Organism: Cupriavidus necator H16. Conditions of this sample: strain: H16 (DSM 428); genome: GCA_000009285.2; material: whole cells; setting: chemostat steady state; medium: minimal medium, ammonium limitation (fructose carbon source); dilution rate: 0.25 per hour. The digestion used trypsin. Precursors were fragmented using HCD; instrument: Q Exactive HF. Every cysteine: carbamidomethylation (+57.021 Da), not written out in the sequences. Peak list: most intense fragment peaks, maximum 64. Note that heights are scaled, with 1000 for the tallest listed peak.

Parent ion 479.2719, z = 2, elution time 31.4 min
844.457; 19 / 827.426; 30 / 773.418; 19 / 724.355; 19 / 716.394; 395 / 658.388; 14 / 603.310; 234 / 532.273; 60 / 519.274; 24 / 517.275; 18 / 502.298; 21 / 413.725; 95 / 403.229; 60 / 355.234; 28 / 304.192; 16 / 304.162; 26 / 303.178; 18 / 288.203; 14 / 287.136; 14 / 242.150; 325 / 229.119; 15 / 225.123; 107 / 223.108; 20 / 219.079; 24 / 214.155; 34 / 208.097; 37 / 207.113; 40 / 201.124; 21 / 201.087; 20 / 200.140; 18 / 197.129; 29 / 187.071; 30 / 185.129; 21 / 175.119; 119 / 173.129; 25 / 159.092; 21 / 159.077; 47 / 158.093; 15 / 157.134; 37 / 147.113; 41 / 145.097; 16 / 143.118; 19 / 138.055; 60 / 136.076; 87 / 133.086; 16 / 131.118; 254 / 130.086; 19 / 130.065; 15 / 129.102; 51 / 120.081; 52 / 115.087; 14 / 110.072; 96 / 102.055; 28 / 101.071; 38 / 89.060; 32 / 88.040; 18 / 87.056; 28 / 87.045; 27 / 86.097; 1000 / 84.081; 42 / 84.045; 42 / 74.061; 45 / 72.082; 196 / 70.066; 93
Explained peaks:
- imm V, 72.082
- imm E-H2O, 84.045
- imm L/I, 86.097
- imm Q, 101.071
- imm E, 102.055
- int. LA-CO, 157.134
- y1-NH3, 158.093
- y1, 175.119
- int. LA, 185.129
- int. AE, 201.087
- int. EV-CO, 201.124
- a2, 214.155
- b2-NH3, 225.123
- int. EV, 229.119
- b2, 242.150
- y2-NH3, 287.136
- y2, 304.162
- b3, 355.234
- y3, 403.229
- y7-H2O 2+, 413.725
- y4, 532.273
- y5, 603.310
- y6, 716.394
- y7-NH3, 827.426
- y7, 844.457
Proposed peptides:
1) LQLAEVER, firm, 99%
Mods: none; Theoretical neutral mass: 956.5291 Da; Precursor mass error: +0.2 ppm; From protein: Bifunctional protein GlmU (glmU, Q0KF07); Position in protein: 226-233; Precursor neutral mass: 956.529 Da